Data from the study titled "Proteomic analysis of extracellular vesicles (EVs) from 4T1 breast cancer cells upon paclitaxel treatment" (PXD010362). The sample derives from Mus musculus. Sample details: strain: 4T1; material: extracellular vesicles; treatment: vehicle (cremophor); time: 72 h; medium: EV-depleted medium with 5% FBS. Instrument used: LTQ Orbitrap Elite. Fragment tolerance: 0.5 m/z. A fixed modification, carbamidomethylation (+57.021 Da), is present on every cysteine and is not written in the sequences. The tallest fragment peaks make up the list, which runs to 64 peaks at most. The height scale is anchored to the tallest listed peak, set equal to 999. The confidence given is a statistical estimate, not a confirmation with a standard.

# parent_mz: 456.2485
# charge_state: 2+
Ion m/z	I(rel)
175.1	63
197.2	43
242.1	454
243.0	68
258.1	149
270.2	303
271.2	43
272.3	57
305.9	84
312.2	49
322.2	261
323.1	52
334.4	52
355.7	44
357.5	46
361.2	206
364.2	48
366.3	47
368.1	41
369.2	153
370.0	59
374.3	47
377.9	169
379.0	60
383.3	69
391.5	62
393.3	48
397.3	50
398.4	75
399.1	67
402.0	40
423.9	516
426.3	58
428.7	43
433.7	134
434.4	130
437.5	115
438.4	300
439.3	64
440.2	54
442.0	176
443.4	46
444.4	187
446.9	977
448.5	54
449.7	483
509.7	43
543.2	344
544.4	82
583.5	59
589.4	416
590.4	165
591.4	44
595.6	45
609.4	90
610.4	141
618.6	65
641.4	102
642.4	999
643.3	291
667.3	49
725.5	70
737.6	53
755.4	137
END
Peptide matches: {"TRKGM[+15.9949]FR": "90%"}
Modifications: oxidation on M5
Elemental formula: C38H66N14O10S
Monoisotopic mass: 910.4807 Da
Matched intensity: 18%
Cleavages seen: 4 of 6
Precursor neutral mass: 910.482 Da
Residues the ladder does not order: T1-R2, K3-G4
Assigned peaks:
* 446.9 = p-H2O^2
* 322.2 = y2
* 369.2 = b3-NH3
* 258.1 = b2
* 175.1 = y1
* 426.3 = b4-NH3
* 443.4 = b4